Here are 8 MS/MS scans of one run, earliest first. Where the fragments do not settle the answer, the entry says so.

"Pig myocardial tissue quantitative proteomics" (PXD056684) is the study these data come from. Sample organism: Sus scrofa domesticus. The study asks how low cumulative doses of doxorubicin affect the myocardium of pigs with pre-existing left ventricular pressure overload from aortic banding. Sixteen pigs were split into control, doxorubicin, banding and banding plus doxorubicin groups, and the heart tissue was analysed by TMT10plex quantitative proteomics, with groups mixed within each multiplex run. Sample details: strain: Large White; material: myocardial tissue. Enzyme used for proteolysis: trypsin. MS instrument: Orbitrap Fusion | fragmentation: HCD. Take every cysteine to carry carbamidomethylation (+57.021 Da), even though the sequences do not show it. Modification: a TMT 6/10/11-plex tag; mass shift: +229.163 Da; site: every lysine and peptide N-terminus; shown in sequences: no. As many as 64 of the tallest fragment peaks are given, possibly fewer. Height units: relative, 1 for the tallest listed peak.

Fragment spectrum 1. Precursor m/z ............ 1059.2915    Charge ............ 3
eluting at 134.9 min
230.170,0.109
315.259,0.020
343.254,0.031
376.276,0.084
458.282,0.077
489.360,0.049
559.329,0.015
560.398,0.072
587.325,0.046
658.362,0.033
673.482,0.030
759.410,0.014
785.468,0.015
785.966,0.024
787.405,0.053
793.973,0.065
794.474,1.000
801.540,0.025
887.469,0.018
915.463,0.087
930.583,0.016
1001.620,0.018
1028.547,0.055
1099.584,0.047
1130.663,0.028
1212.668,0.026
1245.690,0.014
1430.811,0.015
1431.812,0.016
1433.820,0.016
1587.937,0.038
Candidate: no confident match

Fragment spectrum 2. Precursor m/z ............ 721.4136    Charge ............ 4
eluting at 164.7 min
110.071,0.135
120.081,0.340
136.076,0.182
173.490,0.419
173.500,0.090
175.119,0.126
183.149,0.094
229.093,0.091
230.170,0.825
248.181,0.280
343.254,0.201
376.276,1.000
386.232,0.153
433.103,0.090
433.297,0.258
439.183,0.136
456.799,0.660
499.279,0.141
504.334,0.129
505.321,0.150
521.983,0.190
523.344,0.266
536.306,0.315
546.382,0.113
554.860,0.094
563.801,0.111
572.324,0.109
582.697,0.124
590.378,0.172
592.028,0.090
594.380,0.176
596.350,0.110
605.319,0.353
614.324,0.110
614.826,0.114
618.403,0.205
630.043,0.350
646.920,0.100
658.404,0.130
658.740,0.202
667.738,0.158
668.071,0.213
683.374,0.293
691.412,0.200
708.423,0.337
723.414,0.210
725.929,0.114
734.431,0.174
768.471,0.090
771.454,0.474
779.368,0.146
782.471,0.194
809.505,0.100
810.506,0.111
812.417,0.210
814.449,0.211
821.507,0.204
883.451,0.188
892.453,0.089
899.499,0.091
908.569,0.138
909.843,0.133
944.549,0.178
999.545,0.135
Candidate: no reliable match

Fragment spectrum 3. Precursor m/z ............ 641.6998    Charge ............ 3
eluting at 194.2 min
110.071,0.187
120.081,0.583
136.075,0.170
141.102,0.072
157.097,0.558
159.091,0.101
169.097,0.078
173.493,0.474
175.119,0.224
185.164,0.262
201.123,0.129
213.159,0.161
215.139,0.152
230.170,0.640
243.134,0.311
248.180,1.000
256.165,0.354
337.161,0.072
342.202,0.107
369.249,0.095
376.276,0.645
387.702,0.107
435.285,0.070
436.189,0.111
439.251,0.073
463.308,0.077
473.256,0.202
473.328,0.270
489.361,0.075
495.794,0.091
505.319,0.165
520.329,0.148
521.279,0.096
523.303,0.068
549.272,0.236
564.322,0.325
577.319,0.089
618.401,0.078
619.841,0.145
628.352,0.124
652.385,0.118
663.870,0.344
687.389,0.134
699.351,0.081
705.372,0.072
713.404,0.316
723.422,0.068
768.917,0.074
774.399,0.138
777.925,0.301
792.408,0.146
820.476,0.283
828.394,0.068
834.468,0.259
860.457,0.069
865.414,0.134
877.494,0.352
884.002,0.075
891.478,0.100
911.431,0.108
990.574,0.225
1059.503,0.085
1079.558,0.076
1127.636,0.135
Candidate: EAFQSVVLPAFEK [fairly confident, 90%]
Matched peaks: y1 (376.276) | y2 (505.319) | y3 (652.385) | y4 (723.422) | y5 (820.476) | b3 (577.319) | b4 (705.372) | b5 (792.408) | b6 (891.478) | b5-H2O (774.399) | imm(F) (120.081) | whole tag (230.170)

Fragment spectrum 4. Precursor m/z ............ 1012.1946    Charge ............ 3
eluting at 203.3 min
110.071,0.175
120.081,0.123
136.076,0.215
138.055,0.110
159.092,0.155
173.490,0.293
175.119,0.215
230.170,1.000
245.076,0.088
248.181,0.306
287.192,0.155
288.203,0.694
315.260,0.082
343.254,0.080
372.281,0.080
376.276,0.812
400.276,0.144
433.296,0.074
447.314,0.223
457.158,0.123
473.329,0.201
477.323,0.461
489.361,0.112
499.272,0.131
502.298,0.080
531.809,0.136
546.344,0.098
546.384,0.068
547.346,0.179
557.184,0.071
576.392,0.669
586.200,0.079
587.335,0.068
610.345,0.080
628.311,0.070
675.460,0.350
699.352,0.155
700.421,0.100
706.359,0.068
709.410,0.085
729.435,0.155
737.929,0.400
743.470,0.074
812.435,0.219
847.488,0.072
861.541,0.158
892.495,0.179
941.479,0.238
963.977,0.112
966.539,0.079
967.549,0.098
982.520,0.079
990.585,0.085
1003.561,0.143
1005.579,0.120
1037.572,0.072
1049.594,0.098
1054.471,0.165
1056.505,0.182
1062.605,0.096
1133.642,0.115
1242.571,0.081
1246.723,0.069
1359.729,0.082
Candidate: no confident match

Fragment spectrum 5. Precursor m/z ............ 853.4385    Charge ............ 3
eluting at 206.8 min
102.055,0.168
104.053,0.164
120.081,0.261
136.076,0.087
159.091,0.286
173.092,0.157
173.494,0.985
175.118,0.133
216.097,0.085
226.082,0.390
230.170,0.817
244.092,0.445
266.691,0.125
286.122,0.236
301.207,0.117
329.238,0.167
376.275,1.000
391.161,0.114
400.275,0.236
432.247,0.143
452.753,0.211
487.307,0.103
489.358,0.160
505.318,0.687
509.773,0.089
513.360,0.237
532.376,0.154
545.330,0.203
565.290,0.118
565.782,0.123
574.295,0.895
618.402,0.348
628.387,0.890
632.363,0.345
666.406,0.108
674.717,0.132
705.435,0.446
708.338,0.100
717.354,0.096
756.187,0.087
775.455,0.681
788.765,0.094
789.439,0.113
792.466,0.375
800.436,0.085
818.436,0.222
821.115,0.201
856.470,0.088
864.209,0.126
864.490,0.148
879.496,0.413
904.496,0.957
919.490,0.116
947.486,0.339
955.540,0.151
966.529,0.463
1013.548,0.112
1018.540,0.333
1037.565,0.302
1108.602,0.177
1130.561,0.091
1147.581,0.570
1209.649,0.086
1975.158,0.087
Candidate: no confident match

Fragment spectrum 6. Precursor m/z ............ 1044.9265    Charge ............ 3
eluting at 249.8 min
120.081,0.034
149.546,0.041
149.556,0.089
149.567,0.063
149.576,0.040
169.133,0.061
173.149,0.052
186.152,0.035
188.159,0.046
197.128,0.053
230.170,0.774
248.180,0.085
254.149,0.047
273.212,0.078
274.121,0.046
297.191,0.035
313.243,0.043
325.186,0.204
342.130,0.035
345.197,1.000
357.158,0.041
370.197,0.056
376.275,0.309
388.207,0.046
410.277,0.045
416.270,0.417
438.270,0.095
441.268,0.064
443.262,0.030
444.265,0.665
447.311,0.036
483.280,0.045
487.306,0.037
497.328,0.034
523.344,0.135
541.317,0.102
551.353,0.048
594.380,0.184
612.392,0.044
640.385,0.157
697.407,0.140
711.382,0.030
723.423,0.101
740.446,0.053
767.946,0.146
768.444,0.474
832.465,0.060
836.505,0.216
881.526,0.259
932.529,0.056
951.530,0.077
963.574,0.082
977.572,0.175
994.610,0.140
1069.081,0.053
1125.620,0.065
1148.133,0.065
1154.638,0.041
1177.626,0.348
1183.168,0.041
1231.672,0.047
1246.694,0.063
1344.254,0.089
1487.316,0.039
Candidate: unidentified

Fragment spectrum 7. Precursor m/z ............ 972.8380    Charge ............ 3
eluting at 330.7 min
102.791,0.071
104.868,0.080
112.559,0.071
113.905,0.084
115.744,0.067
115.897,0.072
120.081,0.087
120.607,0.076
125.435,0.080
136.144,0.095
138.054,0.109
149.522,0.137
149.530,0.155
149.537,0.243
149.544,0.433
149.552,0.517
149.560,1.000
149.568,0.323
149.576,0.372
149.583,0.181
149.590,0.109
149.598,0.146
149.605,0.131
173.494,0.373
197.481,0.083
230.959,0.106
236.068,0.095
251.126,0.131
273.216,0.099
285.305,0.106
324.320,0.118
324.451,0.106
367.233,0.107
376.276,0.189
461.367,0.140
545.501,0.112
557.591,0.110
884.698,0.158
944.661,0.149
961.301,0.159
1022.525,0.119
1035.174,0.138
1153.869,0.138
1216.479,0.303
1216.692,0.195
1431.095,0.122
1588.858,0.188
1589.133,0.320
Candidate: unknown

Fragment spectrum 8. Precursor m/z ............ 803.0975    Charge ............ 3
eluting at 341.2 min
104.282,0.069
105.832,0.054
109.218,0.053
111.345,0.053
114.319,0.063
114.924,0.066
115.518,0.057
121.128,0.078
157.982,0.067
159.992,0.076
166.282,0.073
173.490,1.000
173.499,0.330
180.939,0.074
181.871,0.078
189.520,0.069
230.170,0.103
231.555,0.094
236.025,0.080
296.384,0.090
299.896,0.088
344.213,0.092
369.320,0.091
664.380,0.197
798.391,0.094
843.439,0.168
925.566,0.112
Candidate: no confident match